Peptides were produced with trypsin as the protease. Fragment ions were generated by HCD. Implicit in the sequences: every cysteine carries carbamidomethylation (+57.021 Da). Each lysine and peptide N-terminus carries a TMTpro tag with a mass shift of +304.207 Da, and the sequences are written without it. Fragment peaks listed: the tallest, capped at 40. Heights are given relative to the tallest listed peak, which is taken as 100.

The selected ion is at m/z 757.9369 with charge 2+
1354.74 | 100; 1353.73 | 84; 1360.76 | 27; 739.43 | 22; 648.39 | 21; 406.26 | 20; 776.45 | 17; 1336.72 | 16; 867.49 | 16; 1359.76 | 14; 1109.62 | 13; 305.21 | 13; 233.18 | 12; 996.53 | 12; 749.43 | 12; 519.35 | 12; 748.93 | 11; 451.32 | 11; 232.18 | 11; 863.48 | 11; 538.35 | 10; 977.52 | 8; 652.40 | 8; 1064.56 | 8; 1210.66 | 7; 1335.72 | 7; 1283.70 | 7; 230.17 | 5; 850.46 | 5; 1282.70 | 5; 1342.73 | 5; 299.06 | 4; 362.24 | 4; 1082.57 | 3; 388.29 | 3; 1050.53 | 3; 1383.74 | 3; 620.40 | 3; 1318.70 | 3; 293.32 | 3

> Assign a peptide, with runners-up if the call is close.
TLEQSNSK (99%)

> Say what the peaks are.
305.21 is cleaved tag; 406.26 is b_1; 451.32 is y_1; 519.35 is b_2; 538.35 is y_2; 620.40 is a_3; 648.39 is b_3; 652.40 is y_3; 739.43 is y_4; 748.93 is p-H2O^2+; 749.43 is p-NH3^2+; 776.45 is b_4; 850.46 is y_5-NH3; 863.48 is b_5; 867.49 is y_5; 977.52 is b_6; 996.53 is y_6; 1064.56 is b_7; 1109.62 is y_7

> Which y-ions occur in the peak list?
y1, y2, y3, y4, y5, y6 and y7.

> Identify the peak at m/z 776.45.
The peak at m/z 776.45 comes from b_4, that is, the first 4 residues (TLEQ), charge 1+.